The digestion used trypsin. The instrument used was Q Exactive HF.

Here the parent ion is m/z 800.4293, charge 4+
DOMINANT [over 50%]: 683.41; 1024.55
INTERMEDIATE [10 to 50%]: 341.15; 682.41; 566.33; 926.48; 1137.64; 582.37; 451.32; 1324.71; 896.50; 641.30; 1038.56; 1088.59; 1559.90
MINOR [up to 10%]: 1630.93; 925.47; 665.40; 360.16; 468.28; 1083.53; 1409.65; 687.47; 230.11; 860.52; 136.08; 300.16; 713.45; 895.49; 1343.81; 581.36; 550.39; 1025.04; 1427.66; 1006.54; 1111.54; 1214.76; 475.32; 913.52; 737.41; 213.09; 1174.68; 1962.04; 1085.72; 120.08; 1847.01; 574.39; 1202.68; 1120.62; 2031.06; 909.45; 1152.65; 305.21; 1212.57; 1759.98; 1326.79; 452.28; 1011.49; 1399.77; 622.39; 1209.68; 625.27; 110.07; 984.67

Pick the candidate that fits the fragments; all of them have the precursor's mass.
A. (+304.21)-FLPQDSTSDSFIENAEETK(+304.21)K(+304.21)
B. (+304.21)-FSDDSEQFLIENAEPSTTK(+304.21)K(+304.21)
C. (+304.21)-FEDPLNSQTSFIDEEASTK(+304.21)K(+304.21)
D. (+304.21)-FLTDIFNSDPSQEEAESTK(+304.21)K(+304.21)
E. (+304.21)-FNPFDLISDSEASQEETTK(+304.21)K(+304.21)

Best fit: E

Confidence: 99%
Fragment matches: 566.33 (b2), 451.32 (y1), 1038.56 (b6), 925.47 (b5), 360.16 (int PFD), 1343.81 (y6), 1214.76 (y5), 1085.72 (y4), 120.08 (Imm-F), 2031.06 (y13-17), 305.21 (intact tag), 452.28 (b1), 984.67 (y3)